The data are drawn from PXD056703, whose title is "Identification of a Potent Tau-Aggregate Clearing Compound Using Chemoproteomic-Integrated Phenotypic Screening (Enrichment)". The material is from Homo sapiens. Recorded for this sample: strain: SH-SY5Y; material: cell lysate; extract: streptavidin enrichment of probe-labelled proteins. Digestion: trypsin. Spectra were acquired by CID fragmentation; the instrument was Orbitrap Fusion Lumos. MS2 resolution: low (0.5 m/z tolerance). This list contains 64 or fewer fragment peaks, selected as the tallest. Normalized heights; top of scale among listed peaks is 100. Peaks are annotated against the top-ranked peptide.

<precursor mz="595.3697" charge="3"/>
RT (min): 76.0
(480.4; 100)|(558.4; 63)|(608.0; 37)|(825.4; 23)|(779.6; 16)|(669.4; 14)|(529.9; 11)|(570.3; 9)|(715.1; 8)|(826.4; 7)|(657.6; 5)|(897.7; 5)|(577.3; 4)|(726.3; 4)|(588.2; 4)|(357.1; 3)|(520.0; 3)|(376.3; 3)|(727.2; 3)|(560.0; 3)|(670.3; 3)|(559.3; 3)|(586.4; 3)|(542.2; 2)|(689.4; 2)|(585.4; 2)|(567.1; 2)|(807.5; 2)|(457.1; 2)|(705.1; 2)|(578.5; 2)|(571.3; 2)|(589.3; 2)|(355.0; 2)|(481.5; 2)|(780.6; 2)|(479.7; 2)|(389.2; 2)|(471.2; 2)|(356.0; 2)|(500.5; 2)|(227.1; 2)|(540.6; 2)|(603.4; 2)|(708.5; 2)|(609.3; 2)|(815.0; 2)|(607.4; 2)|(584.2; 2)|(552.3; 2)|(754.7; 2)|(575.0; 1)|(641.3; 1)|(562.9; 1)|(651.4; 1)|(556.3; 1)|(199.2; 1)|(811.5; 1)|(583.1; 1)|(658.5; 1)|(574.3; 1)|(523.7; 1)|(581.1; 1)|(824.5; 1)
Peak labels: 480.4 y4²⁺; 558.4 y6²⁺; 608.0 y7²⁺; 825.4 b8; 779.6 y10²⁺; 669.4 b6; 529.9 y5²⁺; 570.3 b5; 715.1 y9²⁺; 826.4 b8+i; 657.6 y8²⁺; 726.3 b7; 376.3 y1; 670.3 b6+i; 807.5 b8-H2O; 571.3 b5+i
Shortlist:
* ILEDVVGVPEK[+229.1629]K[+229.1629] (near certain)
Mods: a TMT 6/10/11-plex tag on K11 and a TMT 6/10/11-plex tag on K12
Formula: C76[13C]8H144N16[15N]2O23
Calculated mass: 1783.0861 Da
Explained intensity: 77%
Backbone bonds with an ion: 8 of 11
Protein match: Targeting protein for Xklp2 (TPX2, Q9ULW0)
Location: 466-477
Taxon: Homo sapiens
Precursor neutral mass: 1783.087 Da